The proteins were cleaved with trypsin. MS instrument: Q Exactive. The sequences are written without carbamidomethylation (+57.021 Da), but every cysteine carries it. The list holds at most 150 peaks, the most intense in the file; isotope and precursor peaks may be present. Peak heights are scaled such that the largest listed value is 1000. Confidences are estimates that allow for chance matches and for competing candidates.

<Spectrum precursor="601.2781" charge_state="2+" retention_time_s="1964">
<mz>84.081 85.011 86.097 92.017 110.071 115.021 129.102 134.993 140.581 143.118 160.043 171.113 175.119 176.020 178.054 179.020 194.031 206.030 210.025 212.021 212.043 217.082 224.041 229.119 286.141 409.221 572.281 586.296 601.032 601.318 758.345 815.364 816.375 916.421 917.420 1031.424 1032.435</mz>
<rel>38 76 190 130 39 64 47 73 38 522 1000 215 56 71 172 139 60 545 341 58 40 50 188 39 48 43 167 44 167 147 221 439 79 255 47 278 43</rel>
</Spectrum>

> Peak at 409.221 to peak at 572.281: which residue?
Gap: 163.060 | Match: tyrosine (Y) | Residue mass: 163.063

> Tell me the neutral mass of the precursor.
1200.542 Da, i.e. (m/z − 1.00728) × 2.

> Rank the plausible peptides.
GLDTGGEYAYR
Probability: 99%

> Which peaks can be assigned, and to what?
a2 143.118
y7 815.364
y9 1031.424
y8 916.421
y6 758.345
b2 171.113
immonium L/I 86.097
y4 572.281
y1 175.119
int. DT 217.082
b3 286.141
y8 13C 917.420
y9 13C 1032.435
y3 409.221
int. LD 229.119

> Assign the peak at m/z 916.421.
Identity of m/z 916.421: y8 - the last 8 residues (TGGEYAYR), charge 1+.

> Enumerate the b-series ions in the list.
b2 and b3.

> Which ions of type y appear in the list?
y1, y3, y4, y6, y7, y8 and y9.

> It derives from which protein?
Glutamate synthase (NADPH/NADH) large chain (RAM_11740, A0A9R0NUF9), residues 802 to 812.